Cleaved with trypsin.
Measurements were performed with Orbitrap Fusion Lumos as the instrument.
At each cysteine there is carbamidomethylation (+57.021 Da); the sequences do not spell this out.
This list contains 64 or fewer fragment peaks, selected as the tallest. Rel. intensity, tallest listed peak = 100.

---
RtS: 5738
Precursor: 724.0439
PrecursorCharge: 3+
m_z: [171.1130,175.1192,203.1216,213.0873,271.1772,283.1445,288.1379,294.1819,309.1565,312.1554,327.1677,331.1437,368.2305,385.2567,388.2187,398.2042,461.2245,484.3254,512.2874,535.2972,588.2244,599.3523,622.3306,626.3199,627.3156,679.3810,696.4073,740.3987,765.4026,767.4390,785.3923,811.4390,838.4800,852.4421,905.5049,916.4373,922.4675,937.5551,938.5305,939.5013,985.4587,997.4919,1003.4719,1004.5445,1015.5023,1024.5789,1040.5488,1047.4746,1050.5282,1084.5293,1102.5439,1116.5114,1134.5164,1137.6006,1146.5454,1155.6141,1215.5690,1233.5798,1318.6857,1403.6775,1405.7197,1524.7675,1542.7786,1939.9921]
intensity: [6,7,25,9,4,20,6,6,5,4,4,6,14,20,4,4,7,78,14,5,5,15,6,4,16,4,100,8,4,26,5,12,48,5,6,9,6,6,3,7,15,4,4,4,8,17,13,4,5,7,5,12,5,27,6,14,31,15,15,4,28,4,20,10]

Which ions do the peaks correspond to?
y1 (175.1192), y3 (385.2567), y4 (484.3254), y5 (599.3523), y6 (696.4073), y7 (767.4390), y8 (838.4800), y9 (937.5551), y10 (1024.5789), y11 (1155.6141), y12 (1318.6857), y13 (1405.7197), y14 (1542.7786), y19 (1939.9921), b3 (288.1379), b8 (765.4026), b9 (852.4421), b10 (1015.5023), b11 (1146.5454), b12 (1233.5798), b14 (1403.6775), y2-17 (271.1772), y3-17 (368.2305), y6-17 (679.3810), y11-18 (1137.6006), y14-18 (1524.7675), b10-18 (997.4919), b12-18 (1215.5690), a2 (203.1216), int(GI) (171.1130), int(PD) (213.0873), int(PDV) (312.1554)

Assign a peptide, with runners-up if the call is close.
VMGAGIVHSYMSVAAPDVPLR (confidence 0.99)

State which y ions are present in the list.
y1, y3, y4, y5, y6, y7, y8, y9, y10, y11, y12, y13, y14 and y19.

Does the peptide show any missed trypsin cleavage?
The peptide contains none.